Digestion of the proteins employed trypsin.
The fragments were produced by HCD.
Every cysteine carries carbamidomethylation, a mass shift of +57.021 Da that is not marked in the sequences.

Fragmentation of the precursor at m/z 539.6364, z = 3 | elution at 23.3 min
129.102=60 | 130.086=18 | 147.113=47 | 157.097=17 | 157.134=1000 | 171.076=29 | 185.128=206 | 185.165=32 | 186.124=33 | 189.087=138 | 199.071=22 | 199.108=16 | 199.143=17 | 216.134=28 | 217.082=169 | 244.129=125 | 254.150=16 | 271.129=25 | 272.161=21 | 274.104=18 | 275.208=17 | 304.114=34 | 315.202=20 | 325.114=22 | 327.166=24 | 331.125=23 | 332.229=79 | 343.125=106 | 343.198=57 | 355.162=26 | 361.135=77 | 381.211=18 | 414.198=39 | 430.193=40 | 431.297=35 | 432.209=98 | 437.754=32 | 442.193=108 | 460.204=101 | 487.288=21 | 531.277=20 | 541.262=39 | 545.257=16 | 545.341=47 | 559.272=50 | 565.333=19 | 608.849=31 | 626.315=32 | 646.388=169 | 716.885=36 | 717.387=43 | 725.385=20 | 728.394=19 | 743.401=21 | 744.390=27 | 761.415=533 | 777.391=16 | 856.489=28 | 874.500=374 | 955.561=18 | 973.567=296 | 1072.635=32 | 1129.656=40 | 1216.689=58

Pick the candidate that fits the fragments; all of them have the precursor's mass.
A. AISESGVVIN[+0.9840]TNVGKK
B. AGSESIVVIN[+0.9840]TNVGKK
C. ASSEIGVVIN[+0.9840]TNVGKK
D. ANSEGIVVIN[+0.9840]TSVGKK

Chosen: A (AISESGVVIN[+0.9840]TNVGKK). Match counts for b and y ions: 21 for A, 16 for B, 18 for C and 4 for D.

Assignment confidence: 90%
Fragment assignments:
129.10,y1-H2O
130.09,y1-NH3
147.11,y1
157.10,internal GV
157.13,a2
185.13,b2
186.12,internal GK
189.09,internal SE-CO
199.07,internal SE-H2O
199.14,internal VV
217.08,internal SE
244.13,internal SGV
254.15,b3-H2O
272.16,b3
274.10,internal ESG
275.21,y2
304.11,internal SES
315.20,y3-NH3
331.13,internal N[+0.9840]TN
332.23,y3
343.20,internal SGVV
361.14,internal SESG
381.21,y7^2+
430.19,internal N[+0.9840]TNV
431.30,y4
437.75,y8^2+
487.29,y9^2+
545.26,b6
545.34,y5
565.33,y11^2+
608.85,y12^2+
626.32,b7-H2O
646.39,y6
716.89,y14^2+
717.39,y14^2+ isotope
725.39,b8-H2O
744.39,y7-NH3
761.42,y7
874.50,y8
955.56,y9-H2O
973.57,y9
1072.64,y10
1129.66,y11
1216.69,y12